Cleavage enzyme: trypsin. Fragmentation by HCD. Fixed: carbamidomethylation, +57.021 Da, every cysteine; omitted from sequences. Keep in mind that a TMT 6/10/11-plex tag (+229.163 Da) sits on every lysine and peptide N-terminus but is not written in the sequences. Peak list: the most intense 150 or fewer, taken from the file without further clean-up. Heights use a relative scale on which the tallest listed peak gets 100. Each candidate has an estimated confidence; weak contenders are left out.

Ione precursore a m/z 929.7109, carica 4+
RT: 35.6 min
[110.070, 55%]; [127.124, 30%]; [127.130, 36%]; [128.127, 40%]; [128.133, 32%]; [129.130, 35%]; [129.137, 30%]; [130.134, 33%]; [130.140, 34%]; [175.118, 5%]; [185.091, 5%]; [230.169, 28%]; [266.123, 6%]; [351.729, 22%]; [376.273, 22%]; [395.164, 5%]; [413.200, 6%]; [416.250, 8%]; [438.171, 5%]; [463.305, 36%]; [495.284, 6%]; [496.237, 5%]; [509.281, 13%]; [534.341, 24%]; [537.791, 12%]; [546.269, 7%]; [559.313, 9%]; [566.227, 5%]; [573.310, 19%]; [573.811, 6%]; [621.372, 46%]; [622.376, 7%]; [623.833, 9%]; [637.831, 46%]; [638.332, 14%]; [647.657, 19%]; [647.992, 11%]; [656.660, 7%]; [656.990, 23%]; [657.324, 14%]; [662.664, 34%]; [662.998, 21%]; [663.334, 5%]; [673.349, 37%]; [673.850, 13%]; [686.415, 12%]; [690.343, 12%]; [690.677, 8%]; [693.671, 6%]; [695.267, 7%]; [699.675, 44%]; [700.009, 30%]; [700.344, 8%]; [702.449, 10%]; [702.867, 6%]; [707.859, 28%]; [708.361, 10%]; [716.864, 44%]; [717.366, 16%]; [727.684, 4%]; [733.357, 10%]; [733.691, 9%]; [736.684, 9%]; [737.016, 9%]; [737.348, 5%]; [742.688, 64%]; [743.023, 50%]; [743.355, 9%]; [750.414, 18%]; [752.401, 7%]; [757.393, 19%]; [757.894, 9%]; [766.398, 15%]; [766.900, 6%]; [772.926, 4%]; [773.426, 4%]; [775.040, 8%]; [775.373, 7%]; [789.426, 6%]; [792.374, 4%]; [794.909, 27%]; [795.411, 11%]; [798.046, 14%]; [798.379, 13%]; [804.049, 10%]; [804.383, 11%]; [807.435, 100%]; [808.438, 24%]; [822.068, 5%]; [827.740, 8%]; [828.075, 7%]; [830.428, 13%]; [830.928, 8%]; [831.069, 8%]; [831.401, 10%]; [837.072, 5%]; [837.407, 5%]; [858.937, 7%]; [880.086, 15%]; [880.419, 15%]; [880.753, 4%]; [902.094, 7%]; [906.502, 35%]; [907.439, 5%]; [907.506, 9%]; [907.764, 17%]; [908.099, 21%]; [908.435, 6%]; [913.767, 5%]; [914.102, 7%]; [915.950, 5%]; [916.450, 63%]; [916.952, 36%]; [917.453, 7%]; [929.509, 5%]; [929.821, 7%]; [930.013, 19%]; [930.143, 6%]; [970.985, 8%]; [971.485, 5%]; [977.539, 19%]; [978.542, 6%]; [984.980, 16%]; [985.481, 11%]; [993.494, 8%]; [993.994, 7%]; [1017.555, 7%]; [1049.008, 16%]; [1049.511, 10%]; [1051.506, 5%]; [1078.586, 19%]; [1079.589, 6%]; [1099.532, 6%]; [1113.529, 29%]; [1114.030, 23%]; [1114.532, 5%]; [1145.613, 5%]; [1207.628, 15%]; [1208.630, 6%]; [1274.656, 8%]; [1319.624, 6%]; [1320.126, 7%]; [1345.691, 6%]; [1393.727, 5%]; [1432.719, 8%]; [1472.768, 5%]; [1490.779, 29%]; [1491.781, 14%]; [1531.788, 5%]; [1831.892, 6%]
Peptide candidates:
* KDEGEGAEASVGAGDHQEPSVETAVGESASK (99%)
Modified residues: only the fixed ones
Calculated mass: 3714.8429 Da
Error: -7.6 ppm
Matched intensity: 80%
Cleavages seen: 28 of 30
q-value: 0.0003
Precursor neutral mass: 3714.814 Da
Order not shown by the fragments: K1-D2, G4-E5
Identified fragments: 376.27 [y1], 463.31 [y2], 534.34 [y3], 621.37 [y4], 750.41 [y5], 807.44 [y6], 906.50 [y7], 977.54 [y8], 1078.59 [y9], 1207.63 [y10], 1393.73 [y12], 1490.78 [y13], 702.45 [b2], 351.73 [b2++], 416.25 [b3++], 1017.56 [b5], 509.28 [b5++], 537.79 [b6++], 1145.61 [b7], 573.31 [b7++], 1274.66 [b8], 637.83 [b8++], 1345.69 [b9], 673.35 [b9++], 1432.72 [b10], 716.86 [b10++], 1531.79 [b11], 766.40 [b11++], 794.91 [b12++], 830.43 [b13++], 858.94 [b14++], 1831.89 [b15], 916.45 [b15++], 984.98 [b16++], 656.99 [b16+++], 1049.01 [b17++], 699.68 [b17+++], 1113.53 [b18++], 742.69 [b18+++], 775.04 [b19+++], 804.05 [b20+++], 837.07 [b21+++], 1319.62 [b22++], 880.09 [b22+++], 913.77 [b23+++], 789.43 [y6-H2O], 1472.77 [y13-H2O], 707.86 [b10-H2O++], 757.39 [b11-H2O++], 907.44 [b15-H2O++], 185.09 [internal-PS], 266.12 [internal-HQ], 395.16 [internal-HQE], 413.20 [internal-EPSV], 438.17 [internal-GDHQ], 110.07 [imm H], 230.17 [whole tag], 127.12 [tag reporter], 127.13 [tag reporter], 128.13 [tag reporter], 128.13 [tag reporter], 129.13 [tag reporter], 129.14 [tag reporter], 130.13 [tag reporter], 130.14 [tag reporter], 573.81 [b7++ isotope], 622.38 [y4 isotope], 638.33 [b8++ isotope], 657.32 [b16+++ isotope], 673.85 [b9++ isotope], 700.01 [b17+++ isotope], 700.34 [b17+++ 2nd isotope], 708.36 [b10-H2O++ isotope], 717.37 [b10++ isotope], 743.02 [b18+++ isotope], 743.36 [b18+++ 2nd isotope], 757.89 [b11-H2O++ isotope], 766.90 [b11++ isotope], 775.37 [b19+++ isotope], 795.41 [b12++ isotope], 804.38 [b20+++ isotope], 808.44 [y6 isotope], 830.93 [b13++ isotope], 837.41 [b21+++ isotope], 880.42 [b22+++ isotope], 880.75 [b22+++ 2nd isotope], 907.51 [y7 isotope], 914.10 [b23+++ isotope], 916.95 [b15++ isotope], 917.45 [b15++ 2nd isotope], 978.54 [y8 isotope], 985.48 [b16++ isotope], 1049.51 [b17++ isotope], 1079.59 [y9 isotope], 1114.03 [b18++ isotope], 1114.53 [b18++ 2nd isotope], 1208.63 [y10 isotope], 1320.13 [b22++ isotope], 1491.78 [y13 isotope]